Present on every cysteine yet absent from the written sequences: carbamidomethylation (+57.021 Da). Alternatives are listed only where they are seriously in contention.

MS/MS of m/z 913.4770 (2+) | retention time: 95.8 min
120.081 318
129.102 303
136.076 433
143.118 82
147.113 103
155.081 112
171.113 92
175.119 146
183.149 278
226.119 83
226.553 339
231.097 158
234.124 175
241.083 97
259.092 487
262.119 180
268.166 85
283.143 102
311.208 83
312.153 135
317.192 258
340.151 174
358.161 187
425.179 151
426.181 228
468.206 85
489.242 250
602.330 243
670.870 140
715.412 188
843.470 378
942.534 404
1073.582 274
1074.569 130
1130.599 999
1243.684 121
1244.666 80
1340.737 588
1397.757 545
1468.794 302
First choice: EEVAGPIGMVQIIGDAAR [99%]
Theoretical neutral mass: 1824.9404 Da
Share of listed intensity explained: 68%
Bond coverage: 14 of 17
Observed mass: 1824.939 Da
Peak assignments:
120.081 318 unknown
129.102 303 unknown
136.076 433 unknown
143.118 82 int(VA-28)
147.113 103 unknown
155.081 112 int(GP)
171.113 92 int(VA)
175.119 146 y1
183.149 278 unknown
226.119 83 int(AGP)
226.553 339 unknown
231.097 158 a2
234.124 175 unknown
241.083 97 b2-18
259.092 487 b2
262.119 180 unknown
268.166 85 int(GPI)
283.143 102 unknown
311.208 83 unknown
312.153 135 unknown
317.192 258 y3
340.151 174 b3-18
358.161 187 b3
425.179 151 unknown
426.181 228 unknown
468.206 85 b5-18
489.242 250 y5
602.330 243 y6
670.870 140 y13(2+)
715.412 188 y7
843.470 378 y8
942.534 404 y9
1073.582 274 y10
1074.569 130 unknown
1130.599 999 y11
1243.684 121 y12
1244.666 80 unknown
1340.737 588 y13
1397.757 545 y14
1468.794 302 y15

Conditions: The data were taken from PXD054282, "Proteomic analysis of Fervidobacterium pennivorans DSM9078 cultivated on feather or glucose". The sample comes from Fervidobacterium pennivorans DSM 9078. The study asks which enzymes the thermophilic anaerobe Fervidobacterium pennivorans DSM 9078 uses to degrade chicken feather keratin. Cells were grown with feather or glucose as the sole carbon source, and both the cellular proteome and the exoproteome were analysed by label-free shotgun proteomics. Conditions of this sample: strain: DSM 9078; genome: CP003260. The peptides result from digestion with trypsin. Data acquired on Orbitrap Exploris 480.